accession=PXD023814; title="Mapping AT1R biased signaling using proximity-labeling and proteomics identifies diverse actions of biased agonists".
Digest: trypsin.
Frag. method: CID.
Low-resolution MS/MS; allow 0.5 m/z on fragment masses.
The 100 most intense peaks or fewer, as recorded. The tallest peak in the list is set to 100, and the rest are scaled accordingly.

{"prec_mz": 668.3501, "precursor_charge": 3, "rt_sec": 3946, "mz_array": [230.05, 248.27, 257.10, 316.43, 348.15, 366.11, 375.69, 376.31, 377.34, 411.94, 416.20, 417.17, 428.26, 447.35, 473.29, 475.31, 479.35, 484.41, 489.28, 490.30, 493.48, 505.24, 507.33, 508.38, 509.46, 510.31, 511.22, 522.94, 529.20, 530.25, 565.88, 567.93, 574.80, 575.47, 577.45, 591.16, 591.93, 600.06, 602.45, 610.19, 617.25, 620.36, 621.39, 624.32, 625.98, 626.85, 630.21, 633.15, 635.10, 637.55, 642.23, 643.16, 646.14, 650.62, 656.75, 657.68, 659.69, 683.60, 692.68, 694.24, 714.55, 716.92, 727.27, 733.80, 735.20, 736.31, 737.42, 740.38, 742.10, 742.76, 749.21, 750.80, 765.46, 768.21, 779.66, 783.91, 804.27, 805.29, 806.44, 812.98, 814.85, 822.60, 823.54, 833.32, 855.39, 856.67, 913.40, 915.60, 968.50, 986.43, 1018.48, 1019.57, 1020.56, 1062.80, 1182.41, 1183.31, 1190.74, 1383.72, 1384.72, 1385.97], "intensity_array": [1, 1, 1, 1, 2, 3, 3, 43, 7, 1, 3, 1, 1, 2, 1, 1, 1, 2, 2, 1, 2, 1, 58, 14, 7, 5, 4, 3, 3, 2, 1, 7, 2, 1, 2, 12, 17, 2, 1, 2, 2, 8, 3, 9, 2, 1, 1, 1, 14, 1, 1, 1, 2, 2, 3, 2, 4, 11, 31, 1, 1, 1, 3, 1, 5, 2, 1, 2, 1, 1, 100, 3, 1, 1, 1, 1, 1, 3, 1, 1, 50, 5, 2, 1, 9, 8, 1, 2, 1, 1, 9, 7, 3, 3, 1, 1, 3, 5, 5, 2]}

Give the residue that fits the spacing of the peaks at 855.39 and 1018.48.
The observed gap, 163.09, agrees with the residue mass of tyrosine (Y), 163.06.

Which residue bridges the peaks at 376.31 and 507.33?
The gap comes to 131.02. The residue that fits is methionine (M), residue mass 131.04.

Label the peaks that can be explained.
376.31 y1 | 377.34 y1 isotope | 416.20 b1 | 484.41 y6-H2O²⁺ | 493.48 y6²⁺ | 507.33 y2 | 508.38 y2 isotope | 591.16 b7²⁺ | 620.36 y3 | 621.39 y3 isotope | 625.98 b8-H2O²⁺ | 635.10 b8²⁺ | 683.60 b9-H2O²⁺ | 692.68 b9²⁺ | 749.21 b10²⁺ | 814.85 b11²⁺ | 822.60 y5 | 823.54 y5 isotope | 855.39 b5 | 1018.48 b6 | 1019.57 b6 isotope | 1383.72 b9 | 1384.72 b9 isotope

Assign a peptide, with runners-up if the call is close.
[TMT6plex]-WPNDIYYSDLMK[TMT6plex], 99%